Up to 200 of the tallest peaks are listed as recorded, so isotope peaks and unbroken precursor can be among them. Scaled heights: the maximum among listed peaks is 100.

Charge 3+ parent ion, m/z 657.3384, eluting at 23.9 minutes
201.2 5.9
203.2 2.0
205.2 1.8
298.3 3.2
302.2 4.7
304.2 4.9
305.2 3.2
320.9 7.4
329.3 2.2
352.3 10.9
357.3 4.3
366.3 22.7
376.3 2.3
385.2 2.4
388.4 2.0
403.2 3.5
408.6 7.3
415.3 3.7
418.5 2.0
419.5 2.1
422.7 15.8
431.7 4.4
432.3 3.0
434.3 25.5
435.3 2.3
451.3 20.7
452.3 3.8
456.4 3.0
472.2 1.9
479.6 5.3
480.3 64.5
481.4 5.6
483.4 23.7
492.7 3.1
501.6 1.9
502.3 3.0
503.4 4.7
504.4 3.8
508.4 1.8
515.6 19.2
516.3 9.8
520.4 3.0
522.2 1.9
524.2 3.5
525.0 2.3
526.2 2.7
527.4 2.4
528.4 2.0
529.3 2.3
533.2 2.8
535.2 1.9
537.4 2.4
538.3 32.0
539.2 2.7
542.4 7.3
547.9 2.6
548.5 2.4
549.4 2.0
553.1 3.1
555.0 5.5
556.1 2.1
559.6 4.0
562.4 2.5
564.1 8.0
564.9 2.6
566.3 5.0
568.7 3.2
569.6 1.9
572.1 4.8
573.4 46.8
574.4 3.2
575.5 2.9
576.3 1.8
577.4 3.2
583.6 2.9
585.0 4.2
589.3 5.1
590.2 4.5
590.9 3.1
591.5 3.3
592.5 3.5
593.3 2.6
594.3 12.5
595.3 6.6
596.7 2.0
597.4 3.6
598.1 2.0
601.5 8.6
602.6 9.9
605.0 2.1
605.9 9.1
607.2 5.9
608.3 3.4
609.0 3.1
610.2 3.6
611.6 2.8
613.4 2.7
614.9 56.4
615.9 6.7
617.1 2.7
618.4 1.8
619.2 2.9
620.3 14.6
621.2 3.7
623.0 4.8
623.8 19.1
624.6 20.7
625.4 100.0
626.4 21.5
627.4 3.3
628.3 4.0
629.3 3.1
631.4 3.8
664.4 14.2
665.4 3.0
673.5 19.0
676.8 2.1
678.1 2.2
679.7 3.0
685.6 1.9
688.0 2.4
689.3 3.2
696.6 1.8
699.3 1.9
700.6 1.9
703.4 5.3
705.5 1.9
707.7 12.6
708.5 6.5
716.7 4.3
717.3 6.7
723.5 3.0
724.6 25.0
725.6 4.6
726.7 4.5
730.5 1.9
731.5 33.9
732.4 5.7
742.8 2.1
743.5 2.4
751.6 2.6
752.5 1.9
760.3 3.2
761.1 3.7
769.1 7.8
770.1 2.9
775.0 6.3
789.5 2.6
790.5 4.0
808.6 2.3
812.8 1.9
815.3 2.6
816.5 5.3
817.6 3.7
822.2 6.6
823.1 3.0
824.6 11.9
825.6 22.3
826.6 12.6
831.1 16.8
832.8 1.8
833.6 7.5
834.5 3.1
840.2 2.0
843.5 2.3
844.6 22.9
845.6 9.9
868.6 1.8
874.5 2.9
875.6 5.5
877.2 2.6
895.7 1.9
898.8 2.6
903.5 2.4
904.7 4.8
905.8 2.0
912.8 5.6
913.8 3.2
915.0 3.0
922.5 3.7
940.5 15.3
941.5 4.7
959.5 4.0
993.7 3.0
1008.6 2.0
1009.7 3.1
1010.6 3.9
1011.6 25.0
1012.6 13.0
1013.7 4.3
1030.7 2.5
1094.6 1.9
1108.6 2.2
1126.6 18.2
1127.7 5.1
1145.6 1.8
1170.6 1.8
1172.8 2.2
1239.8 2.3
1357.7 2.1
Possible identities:
* (+304.21)-EC(+57.02)HLN(+0.98)ADTVSSK(+304.21), 98%
Mods: an iTRAQ 8-plex tag on the N-terminus, carbamidomethylation on C2, deamidation on N5 and an iTRAQ 8-plex tag on K12
Formula: C68[13C]14H136N22[15N]2O29S
Mass error: -5.2 ppm
Matched intensity: 54%
Backbone bonds with an ion: 11 of 11
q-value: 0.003
From protein: AP-2 complex subunit beta (Ap2b1, P62944)
Stretches of unproven order: none
Labelled peaks: b3++ (366.3), b4++ (422.7), b1+ (434.3), b1+ isotope (435.3), y1+ (451.3), y1+ isotope (452.3), b5++ (480.3), b6++ (515.6), y2+ (538.3), y2+ isotope (539.2), a2+ (566.3), b7++ (573.4), b2+ (594.3), b8-H2O++ (614.9), y9++ (620.3), b8++ (623.8), y3+ (625.4), y3+ isotope (626.4), b9-H2O++ (664.4), b9++ (673.5), a3+ (703.4), y4+ (724.6), y4+ isotope (725.6), b3+ (731.5), b3+ isotope (732.4), y5+ (825.6), y5+ isotope (826.6), b4+ (844.6), b4+ isotope (845.6), y6+ (940.5), b5+ (959.5), y7+ (1011.6), y7+ isotope (1012.6), y8+ (1126.6), y8+ isotope (1127.7), b7+ (1145.6), y9+ (1239.8)

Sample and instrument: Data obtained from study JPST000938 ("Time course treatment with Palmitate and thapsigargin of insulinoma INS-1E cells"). Sample species: Rattus rattus. Experimental condition: material: INS-1E insulinoma cells; strain: INS-1E. Proteins were subjected to digestion with trypsin. Run on LTQ Orbitrap Velos, fragmented with CID. Fragment masses are of low resolution, good to about 0.5 m/z.